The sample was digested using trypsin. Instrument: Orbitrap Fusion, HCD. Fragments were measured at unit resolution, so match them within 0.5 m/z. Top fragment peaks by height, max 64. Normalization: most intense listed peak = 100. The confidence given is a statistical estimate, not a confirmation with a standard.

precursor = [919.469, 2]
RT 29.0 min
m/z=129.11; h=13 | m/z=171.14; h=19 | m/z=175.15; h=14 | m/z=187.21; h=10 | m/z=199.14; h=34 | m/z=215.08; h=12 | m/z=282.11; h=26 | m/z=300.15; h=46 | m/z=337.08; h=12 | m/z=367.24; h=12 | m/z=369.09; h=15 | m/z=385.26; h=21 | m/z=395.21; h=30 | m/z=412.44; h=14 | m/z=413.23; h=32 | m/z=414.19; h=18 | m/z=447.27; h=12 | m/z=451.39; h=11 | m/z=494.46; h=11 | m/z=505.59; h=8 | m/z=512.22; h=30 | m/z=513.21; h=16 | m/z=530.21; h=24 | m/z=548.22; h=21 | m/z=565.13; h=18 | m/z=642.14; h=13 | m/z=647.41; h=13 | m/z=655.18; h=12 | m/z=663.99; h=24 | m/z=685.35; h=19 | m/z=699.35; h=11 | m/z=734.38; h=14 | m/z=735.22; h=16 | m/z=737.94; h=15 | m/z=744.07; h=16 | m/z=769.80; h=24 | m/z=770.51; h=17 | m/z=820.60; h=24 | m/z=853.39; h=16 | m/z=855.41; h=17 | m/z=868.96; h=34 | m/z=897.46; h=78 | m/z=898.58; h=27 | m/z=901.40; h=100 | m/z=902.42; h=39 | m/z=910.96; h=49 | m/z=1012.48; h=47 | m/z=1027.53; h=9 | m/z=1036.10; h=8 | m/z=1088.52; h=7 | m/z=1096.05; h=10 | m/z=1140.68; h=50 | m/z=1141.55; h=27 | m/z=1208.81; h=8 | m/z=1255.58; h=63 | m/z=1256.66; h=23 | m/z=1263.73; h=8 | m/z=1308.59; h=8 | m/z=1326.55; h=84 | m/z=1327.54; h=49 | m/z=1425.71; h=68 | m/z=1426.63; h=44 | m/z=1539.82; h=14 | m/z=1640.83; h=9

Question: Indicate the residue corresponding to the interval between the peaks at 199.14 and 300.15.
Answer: Between the peaks lies a gap of 101.01, matching threonine (T), for which the residue mass is 101.05.

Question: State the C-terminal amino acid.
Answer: Residue: arginine (R).

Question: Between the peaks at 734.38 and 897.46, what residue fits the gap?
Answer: Here the gap is 163.08, a match for tyrosine (Y) with its residue mass of 163.06.

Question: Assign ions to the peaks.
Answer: 175.15 is y1, 447.27 is y4, 548.22 is y5, 647.41 is y6, 734.38 is y7, 897.46 is y8, 1012.48 is y9, 1140.68 is y10, 1255.58 is y11, 1326.55 is y12, 663.99 is y12++, 1425.71 is y13, 769.80 is y14++, 820.60 is y15++, 868.96 is y16++, 199.14 is b2, 300.15 is b3, 413.23 is b4, 512.22 is b5, 530.21 is y5-H2O, 1308.59 is y12-H2O, 282.11 is b3-H2O, 395.21 is b4-H2O, 171.14 is a2, 385.26 is a4, 898.58 is y8 13C, 1141.55 is y10 13C, 1256.66 is y11 13C, 1327.54 is y12 13C, 1426.63 is y13 13C

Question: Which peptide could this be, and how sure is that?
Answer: {"TPTIVADKDYSVTANSR": 0.99}